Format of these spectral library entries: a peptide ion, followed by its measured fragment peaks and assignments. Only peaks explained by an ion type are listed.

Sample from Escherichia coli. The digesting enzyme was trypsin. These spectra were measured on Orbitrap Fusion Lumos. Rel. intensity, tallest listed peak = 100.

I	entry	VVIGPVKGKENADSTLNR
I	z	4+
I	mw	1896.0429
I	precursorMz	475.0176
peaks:
155.081  21 (int GP)
171.112  16 (int IG)
171.149  75 (a2)
175.119  30 (y1)
186.124  19 (int KG)
197.128  16 (int PV)
199.144  32 (b2)
254.149  21 (int GPV)
402.247  16 (y3)
510.273  33 (y14^3)
529.282  49 (y15^3)
566.976  43 (y16^3)
567.311  58 (y16^3 iso1)
590.326  48 (y5)
599.998  17 (y17^3)
666.847  58 (y12^2)
705.350  24 (y6)
716.378  22 (y13^2)
793.418  100 (y15^2)
Confidence: 0.99